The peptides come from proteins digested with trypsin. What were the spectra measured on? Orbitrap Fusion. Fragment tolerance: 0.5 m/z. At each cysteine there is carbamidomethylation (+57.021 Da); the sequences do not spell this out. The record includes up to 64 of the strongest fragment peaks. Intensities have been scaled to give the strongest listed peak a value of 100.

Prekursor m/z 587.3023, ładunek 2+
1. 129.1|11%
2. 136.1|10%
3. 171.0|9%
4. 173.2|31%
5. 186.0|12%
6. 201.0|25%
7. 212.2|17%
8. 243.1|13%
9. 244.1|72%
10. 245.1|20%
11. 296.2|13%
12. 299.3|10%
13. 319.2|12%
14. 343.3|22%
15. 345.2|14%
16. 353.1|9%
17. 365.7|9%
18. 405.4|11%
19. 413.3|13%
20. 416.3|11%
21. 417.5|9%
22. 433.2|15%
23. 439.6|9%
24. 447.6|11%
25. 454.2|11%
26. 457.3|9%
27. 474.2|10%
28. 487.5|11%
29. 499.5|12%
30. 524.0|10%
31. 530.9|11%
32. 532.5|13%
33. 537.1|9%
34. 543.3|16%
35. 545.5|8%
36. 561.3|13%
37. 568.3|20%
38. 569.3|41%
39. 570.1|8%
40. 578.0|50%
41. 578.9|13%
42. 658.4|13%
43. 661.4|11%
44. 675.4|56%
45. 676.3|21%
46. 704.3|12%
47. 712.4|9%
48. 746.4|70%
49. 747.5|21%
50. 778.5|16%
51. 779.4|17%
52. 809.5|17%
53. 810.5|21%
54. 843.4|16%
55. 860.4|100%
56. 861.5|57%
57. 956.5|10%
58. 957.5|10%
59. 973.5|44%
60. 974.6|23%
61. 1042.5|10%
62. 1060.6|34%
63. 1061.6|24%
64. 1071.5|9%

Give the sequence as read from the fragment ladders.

With a charge of 2+, the precursor at m/z 587.3023 amounts to 1172.590 Da as a neutral molecule.

From the C-terminus, the y series, with water plus one proton (19.018) as its origin:
y? 319.2: +300.2 = a gap that may be H + Y, or N + W (this step gives no order)
y? 433.2: +114.0 = N
y? 561.3: +128.1 = K/Q
y? 675.4: +114.1 = N
y? 746.4: +71.0 = A
y? 860.4: +114.0 = N
y? 973.5: +113.1 = L/I
y? 1060.6: +87.1 = S
Between the last y ion and the whole peptide (MH+): 113.0 = L/I

From these steps alone: LSLNAN(K/Q)N[gap 300.2]. I and L are not distinguished.

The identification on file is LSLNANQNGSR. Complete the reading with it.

- GSR: calculated 300.155, observed 300.2
Peptide mass: 1172.590 Da (calculated).

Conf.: high, 99%
Assigned peaks:
mz,ion
173.2,a2
201.0,b2
296.2,b3-H2O
319.2,y3
433.2,y4
487.5,y9^2+
530.9,y10^2+
543.3,y5-H2O
561.3,y5
578.0,precursor-H2O^2+
675.4,y6
676.3,y6 M+1
746.4,y7
747.5,y7 M+1
843.4,y8-NH3
860.4,y8
861.5,y8 M+1
956.5,y9-NH3
973.5,y9
974.6,y9 M+1
1060.6,y10
1061.6,y10 M+1